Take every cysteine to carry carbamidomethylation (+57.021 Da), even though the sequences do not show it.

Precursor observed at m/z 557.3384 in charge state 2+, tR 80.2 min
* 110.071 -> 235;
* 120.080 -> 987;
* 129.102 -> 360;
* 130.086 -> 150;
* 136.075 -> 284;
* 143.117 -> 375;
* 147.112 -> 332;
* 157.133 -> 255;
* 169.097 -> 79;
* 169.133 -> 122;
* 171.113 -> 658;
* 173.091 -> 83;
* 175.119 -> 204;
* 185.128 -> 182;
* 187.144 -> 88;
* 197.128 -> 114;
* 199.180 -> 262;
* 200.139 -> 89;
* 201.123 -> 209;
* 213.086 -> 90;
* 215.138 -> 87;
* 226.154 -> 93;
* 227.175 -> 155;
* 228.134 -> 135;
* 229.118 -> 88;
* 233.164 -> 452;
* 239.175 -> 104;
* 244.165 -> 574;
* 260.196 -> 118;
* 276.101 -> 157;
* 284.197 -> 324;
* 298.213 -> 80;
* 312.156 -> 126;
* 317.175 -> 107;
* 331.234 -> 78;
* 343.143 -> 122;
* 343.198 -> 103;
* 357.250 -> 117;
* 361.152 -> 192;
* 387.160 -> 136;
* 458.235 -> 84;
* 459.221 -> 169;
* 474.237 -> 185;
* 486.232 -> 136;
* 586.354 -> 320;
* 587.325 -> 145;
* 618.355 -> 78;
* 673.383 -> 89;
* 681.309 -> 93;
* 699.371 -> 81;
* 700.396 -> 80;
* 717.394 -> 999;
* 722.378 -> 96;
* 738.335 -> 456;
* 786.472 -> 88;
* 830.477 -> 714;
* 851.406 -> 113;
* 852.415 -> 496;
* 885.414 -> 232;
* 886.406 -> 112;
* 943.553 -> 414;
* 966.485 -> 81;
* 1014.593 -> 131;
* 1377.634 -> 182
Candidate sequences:
1) VALLMTQLPK (0.99)
Mods: none
Monoisotopic mass: 1112.6628 Da
Explained intensity: 44%
Bonds covered: 8 of 9
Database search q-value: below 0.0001
Neutral mass: 1112.662 Da
Stretches of unproven order: T6-Q7
Identified fragments:
717.39	y(6)+
830.48	y(7)+
171.11	b(2)+
244.17	y(2)+
943.55	y(8)+
143.12	a(2)+
129.10	y(1)-H2O+
147.11	y(1)+
284.20	b(3)+
586.35	y(5)+
361.15	internal MTQ
474.24	internal LMTQ
130.09	y(1)-NH3+
1014.59	y(9)+
343.14	internal MTQ-H2O
357.25	y(3)+
343.20	internal TQL
226.15	y(2)-H2O+
298.21	internal ALL

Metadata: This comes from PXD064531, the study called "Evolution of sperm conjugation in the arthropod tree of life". Sample conditions: organism: Cuerna striata; material: spermatostyles (pooled from several males); extract: SDS-PAGE gel slice, in-gel tryptic digest; fraction: gel slice 2. Proteins were subjected to digestion with trypsin. The data come from Orbitrap Fusion Lumos.